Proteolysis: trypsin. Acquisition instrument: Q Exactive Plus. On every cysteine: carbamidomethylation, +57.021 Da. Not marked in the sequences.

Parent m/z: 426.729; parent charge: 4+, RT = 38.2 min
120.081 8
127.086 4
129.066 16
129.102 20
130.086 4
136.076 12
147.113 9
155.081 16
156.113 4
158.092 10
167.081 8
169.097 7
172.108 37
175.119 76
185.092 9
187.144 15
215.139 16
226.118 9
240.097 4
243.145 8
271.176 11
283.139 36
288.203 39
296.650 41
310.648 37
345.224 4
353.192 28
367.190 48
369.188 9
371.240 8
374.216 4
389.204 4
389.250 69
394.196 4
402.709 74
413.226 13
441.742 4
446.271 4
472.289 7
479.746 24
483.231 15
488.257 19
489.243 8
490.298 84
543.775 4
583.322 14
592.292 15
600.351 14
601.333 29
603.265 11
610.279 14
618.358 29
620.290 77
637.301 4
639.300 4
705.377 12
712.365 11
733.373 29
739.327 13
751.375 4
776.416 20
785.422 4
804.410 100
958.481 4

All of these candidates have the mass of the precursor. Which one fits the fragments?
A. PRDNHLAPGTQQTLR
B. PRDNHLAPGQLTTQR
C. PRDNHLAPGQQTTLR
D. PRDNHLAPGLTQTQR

C, sequence PRDNHLAPGQQTTLR.

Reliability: secure
Ions assigned: 127.086 int. PG-CO, 155.081 int. PG, 158.092 y1-NH3+, 169.097 int. AP, 175.119 y1+, 187.144 int. TL-CO, 215.139 int. TL, 226.118 int. APG, 271.176 y2-NH3+, 283.139 int. PGQ, 288.203 y2+, 310.648 b5++, 367.190 b6++, 369.188 b3+, 371.240 y3-H2O+, 389.250 y3+, 394.196 b7-NH3++, 402.709 b7++, 441.742 y8-H2O++, 472.289 y4-H2O+, 479.746 b9++, 483.231 b4+, 490.298 y4+, 543.775 b10++, 592.292 a5+, 600.351 y5-H2O+, 601.333 y5-NH3+, 603.265 b5-NH3+, 618.358 y5+, 620.290 b5+, 705.377 a6+, 733.373 b6+, 776.416 a7+, 785.422 y7-H2O+, 804.410 b7+, 958.481 b9+